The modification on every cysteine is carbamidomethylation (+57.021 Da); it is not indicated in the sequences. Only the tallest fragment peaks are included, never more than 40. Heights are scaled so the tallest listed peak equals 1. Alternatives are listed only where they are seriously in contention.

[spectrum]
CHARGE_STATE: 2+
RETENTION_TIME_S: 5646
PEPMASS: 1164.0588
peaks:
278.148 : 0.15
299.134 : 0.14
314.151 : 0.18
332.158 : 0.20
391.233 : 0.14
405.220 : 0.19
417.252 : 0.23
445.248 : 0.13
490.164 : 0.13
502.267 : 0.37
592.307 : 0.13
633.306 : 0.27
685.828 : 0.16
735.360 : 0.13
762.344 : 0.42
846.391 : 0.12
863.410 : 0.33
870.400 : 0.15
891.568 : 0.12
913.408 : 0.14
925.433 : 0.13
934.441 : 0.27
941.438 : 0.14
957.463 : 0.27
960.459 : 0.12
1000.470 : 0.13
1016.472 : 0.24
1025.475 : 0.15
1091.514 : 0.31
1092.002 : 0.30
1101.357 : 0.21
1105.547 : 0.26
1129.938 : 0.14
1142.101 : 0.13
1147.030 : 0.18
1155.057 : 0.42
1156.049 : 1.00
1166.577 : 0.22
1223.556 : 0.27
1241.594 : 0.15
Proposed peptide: PSFLGMETAGIHETTYNSIMK
Match confidence: high, 99%
Could also be: none
Chemical formula: C102H159N25O33S2
Precursor mass error: +2.4 ppm
Matched intensity: 49%
Bonds covered: 14 of 20
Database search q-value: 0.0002
Precursor neutral mass: 2326.103 Da
Peptide ends: one end was not made by the enzyme
Interpreted peaks: y2 (278.148), y3 (391.233), y5 (592.307), y8 (957.463), y10 (1223.556), b3 (332.158), b4 (445.248), b5 (502.267), b6 (633.306), b7 (762.344), b8 (863.410), b9 (934.441), b12 (1241.594), b13 2+ (685.828), b17 2+ (925.433), b19 2+ (1025.475), b3-H2O (314.151), b19-H2O 2+ (1016.472), prec-H2O 2+ (1155.057)

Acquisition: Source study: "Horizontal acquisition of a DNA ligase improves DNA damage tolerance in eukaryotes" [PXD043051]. The sample was prepared from Adineta vaga. Enzyme: trypsin. Acquisition instrument: timsTOF Pro.